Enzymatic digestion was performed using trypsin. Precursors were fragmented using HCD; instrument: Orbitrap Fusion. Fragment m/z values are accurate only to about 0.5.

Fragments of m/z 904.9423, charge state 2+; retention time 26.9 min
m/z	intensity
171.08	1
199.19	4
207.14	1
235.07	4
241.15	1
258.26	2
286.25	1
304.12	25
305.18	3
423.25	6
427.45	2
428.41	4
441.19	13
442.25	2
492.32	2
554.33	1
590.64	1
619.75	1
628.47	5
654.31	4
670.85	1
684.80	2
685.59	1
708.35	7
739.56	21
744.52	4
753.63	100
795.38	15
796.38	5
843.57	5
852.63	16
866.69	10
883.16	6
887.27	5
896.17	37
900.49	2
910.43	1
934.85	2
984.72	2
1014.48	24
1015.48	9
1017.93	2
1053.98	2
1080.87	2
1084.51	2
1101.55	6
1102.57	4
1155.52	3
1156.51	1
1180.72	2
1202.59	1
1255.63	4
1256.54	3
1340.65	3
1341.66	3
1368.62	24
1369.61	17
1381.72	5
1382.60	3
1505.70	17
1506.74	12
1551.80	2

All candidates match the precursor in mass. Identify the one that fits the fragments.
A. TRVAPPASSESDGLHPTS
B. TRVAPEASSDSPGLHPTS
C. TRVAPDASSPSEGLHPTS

B. Looking at matched b and y ions, we get 15 for A, 23 for B and 15 for C.

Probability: 99%
Peak identities: b2-NH3 = 241.15; b2 = 258.26; y3 = 304.12; y4-H2O = 423.25; b4 = 428.41; y4 = 441.19; y4 iso1 = 442.25; y5 = 554.33; b13++ = 628.47; b6 = 654.31; b15++ = 753.63; y8 or b8-NH3 = 795.38; b17++ = 852.63; p-H2O++ = 896.17; b10 = 1014.48; b10 iso1 = 1015.48; b11 = 1101.55; b11 iso1 = 1102.57; y12 = 1155.52; y12 iso1 = 1156.51; b13 = 1255.63; b13 iso1 = 1256.54; a14 = 1340.65; b14 = 1368.62; b14 iso1 = 1369.61; y14 = 1381.72; y14 iso1 = 1382.60; b15 = 1505.70; b15 iso1 = 1506.74